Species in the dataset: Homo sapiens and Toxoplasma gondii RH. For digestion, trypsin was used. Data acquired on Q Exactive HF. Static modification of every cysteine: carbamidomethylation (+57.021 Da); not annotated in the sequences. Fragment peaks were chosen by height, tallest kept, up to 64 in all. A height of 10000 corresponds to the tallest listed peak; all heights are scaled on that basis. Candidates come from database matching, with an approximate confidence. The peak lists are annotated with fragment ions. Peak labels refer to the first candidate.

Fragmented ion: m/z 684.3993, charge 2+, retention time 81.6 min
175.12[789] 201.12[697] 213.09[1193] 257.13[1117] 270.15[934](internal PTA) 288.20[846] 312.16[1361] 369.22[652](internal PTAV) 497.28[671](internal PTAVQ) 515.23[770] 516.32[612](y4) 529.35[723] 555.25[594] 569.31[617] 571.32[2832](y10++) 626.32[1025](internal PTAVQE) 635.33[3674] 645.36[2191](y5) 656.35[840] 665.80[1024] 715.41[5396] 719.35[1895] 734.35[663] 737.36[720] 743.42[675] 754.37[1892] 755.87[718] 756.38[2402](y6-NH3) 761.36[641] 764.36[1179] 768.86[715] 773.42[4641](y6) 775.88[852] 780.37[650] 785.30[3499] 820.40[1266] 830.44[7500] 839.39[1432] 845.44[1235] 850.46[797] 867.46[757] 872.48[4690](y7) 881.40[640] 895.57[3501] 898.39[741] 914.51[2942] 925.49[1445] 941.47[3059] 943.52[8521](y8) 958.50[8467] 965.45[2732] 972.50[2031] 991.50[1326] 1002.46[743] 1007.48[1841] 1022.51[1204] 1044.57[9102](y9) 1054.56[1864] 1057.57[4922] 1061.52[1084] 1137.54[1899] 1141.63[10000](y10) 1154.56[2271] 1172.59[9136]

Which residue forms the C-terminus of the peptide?
The residue is lysine (K).

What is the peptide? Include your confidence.
ILPTAVQEQLQK [99%]
Likely also present: VPDVQDGELQLR, charge 2, m/z 684.86; its peaks: 175.12: y1 | 288.20: y2 | 312.16: b3 | 529.35: y4 | 715.41: y6 | 830.44: y7 | 958.50: y8 | 1057.57: y9 | 1172.59: y10